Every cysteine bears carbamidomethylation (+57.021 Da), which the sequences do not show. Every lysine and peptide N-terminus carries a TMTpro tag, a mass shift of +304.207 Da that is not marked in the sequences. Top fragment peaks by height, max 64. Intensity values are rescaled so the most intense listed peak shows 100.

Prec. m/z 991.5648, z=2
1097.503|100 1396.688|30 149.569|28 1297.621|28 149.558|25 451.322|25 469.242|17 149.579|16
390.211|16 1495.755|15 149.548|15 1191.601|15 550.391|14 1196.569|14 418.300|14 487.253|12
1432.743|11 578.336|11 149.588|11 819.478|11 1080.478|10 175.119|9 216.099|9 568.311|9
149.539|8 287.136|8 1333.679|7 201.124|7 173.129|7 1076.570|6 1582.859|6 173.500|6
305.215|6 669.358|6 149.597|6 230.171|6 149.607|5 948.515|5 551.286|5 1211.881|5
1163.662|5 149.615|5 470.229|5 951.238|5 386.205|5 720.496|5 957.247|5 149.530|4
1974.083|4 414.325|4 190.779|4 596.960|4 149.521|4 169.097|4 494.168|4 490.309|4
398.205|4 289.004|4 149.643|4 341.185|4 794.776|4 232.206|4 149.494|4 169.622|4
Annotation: {"451.322": "y1", "550.391": "y2", "720.496": "y4", "1163.662": "y8", "418.300": "b1", "578.336": "b2", "819.478": "b4", "948.515": "b5", "1076.570": "b6", "1191.601": "b7", "1333.679": "b9", "1432.743": "b10", "305.215": "intact tag"}
Hits:
1) LCLQEQDAAVVK | firm, 99%
Precursor error: -0.7 ppm | Explained intensity: 20% | Backbone bonds with an ion: 10 of 11 | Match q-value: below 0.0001 | Taxon: Mus musculus | Order not fixed by the main ion series: L3-Q4

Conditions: The origin of the sample is Mus musculus. The proteins were cleaved with trypsin. Peptides were fragmented with HCD and the spectra were recorded on Orbitrap Fusion.